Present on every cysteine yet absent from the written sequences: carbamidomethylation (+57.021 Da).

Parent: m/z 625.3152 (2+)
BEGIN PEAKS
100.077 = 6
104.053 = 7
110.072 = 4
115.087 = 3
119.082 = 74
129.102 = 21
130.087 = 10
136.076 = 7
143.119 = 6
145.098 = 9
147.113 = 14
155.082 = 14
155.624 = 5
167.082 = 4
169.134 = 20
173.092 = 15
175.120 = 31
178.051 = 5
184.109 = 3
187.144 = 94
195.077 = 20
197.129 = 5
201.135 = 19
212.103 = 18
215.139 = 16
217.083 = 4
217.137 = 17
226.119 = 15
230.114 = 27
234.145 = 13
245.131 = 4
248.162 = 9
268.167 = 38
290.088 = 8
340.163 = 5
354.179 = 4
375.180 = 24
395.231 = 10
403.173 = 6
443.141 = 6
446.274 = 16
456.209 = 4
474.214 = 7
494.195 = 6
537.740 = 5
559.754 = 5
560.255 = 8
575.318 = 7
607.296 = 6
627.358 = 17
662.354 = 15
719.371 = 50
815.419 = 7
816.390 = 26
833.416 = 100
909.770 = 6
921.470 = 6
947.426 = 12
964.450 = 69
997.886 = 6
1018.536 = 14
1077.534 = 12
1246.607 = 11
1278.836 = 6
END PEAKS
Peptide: ATLMNGSETVAR (near certain)
Precursor mass error: +2.1 ppm
Measured neutral mass: 1248.616 Da
Order not shown by the fragments: A1-T2, T9-A11
Ions assigned:
mz,ion
175.120,y1
446.274,y4
575.318,y5
662.354,y6
719.371,y7
833.416,y8
964.450,y9
1077.534,y10
173.092,b2
816.390,y8-NH3
947.426,y9-NH3
474.214,y9-NH3(2+)
155.082,b2-H2O
268.167,b3-H2O
145.098,a2
187.144,internal TL-CO
197.129,internal TL-H2O
215.139,internal TL
217.083,internal SE
217.137,internal LM-CO
245.131,internal LM
104.053,imm(M)

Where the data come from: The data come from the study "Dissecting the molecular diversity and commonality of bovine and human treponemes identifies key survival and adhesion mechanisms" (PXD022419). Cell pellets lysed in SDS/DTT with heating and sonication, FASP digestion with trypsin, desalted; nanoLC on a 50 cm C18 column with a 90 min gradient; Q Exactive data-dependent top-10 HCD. Conditions of this sample: material: cell pellet. Protease for the digest: trypsin. The instrument used was Q Exactive.